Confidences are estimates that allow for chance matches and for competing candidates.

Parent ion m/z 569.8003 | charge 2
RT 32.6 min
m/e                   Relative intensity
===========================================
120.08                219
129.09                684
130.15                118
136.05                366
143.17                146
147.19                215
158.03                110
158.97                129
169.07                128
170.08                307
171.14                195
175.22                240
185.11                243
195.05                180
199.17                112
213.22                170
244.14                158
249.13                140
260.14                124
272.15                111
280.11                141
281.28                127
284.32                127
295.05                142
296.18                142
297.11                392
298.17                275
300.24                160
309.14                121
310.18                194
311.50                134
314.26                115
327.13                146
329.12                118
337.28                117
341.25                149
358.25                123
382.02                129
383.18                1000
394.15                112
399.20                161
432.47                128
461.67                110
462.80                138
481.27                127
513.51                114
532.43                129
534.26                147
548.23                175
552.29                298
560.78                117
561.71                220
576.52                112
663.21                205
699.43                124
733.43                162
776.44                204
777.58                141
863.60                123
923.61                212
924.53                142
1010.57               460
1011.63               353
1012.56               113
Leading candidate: KSFIDEMIR (90%)
Formula: C50H83N13O15S | Error: +0.7 ppm | Explained intensity: 20% | Cleavages seen: 6 of 8 | Protein match: Probable endonuclease 4 (nfo, P57237) | Location: 89-97 | Precursor neutral mass: 1137.586 Da | Order taken from the database: E6-I8
Peak annotations: y8 (1010.57), y8 M+1 (1011.63), y1 (175.22), imm F (120.08), y7 (923.61), y5 (663.21), y6 (776.44), y4 (548.23), y7 M+1 (924.53), parent-H2O²⁺ (560.78), b2-NH3 (199.17)

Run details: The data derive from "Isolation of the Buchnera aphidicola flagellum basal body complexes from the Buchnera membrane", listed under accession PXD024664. Species of origin: Buchnera aphidicola str. APS (Acyrthosiphon pisum). Recorded for this sample: strain: APS (symbiont of Acyrthosiphon pisum); material: Buchnera cells isolated from pea aphids; host: Acyrthosiphon pisum line LSR1, 4th instar. Peptides were generated by digestion with trypsin. The experiment used Orbitrap Fusion as its mass spectrometer. Low-resolution MS/MS; allow 0.5 m/z on fragment masses.